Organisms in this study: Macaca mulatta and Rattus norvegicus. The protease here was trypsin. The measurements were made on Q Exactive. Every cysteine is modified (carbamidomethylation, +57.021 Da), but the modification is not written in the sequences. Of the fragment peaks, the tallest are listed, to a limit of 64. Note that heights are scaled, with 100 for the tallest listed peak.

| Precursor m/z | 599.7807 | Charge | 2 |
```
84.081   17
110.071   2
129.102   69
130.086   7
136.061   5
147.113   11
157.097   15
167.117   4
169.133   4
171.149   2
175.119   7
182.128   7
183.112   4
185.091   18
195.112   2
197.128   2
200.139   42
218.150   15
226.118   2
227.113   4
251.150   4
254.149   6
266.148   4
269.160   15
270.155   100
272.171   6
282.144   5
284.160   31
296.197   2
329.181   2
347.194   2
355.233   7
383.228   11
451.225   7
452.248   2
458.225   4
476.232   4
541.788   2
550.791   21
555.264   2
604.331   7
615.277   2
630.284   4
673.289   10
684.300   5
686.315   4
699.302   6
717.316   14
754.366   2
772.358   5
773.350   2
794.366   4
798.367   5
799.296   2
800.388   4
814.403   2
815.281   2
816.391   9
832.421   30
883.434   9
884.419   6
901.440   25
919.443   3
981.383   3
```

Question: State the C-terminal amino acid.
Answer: Lysine (K)

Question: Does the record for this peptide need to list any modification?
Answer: Yes, the peptide is modified: phosphorylation on S3.

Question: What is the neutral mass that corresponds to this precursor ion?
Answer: Neutral mass: 1197.547 Da; formula: (m/z − 1.00728) × 2.

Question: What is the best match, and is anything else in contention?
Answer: AKS[Phospho]PMKEEAK
Certainty: secure

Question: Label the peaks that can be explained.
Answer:
84.081 K-NH3 immonium
129.102 y1-H2O
130.086 y1-NH3
147.113 y1
182.128 b2-H2O
183.112 b2-NH3
200.139 b2
218.150 y2
269.160 b3-H3PO4
329.181 y3-H2O
347.194 y3
451.225 y8-H3PO4²⁺
458.225 y4-H2O
476.232 y4
550.791 prec-H3PO4²⁺
555.264 y9-H2O²⁺
604.331 y5
615.277 PMKEE internal
686.315 PMKEEA internal
814.403 y7-H2O
832.421 y7
883.434 b8-H3PO4
901.440 y8-H3PO4

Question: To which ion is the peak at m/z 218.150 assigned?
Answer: That peak, m/z 218.150, is y2: the last 2 residues (AK), charge 1+.

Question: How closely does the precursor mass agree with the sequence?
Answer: Calculation gives m/z 599.7805, hence an error of +0.3 ppm.

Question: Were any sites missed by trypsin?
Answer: 2; cleavage was missed after K2 and K6.